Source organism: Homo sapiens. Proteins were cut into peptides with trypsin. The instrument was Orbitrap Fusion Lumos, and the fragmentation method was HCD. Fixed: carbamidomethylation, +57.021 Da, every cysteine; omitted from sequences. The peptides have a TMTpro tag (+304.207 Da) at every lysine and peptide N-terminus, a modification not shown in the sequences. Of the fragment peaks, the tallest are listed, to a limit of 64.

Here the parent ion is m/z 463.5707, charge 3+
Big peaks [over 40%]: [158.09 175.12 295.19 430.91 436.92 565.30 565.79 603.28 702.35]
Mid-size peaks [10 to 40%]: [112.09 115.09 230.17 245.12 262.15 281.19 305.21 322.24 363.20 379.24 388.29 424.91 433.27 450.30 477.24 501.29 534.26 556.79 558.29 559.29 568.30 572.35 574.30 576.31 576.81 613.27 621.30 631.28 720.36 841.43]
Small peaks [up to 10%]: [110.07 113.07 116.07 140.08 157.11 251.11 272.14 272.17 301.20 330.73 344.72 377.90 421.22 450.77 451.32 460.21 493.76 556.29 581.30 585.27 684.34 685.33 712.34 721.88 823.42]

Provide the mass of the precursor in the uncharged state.
1387.690 Da, i.e. (m/z − 1.00728) × 3.

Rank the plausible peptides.
QRVS[Phospho]GNTSR
Reliability: high

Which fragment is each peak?
y1 at 175.12; prec-H3PO4^3 at 430.91; y7-H3PO4 at 702.35; y6-H3PO4 at 603.28; b2^2 at 295.19; y1-NH3 at 158.09; tag ion at 305.21; y5 at 534.26; b1 at 433.27; b2-NH3 at 572.35; imm. R-NH3 at 112.09; y2 at 262.15; y4 at 477.24; y3 at 363.20; y2-NH3 at 245.12; b4-H3PO4^2 at 379.24; y4-NH3 at 460.21; y1-H2O at 157.11; b3^2 at 344.72

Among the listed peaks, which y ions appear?
y1, y2, y3, y4 and y5.

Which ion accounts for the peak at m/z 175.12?
It is y1 at m/z 175.12: the last residue (R), charge 1+.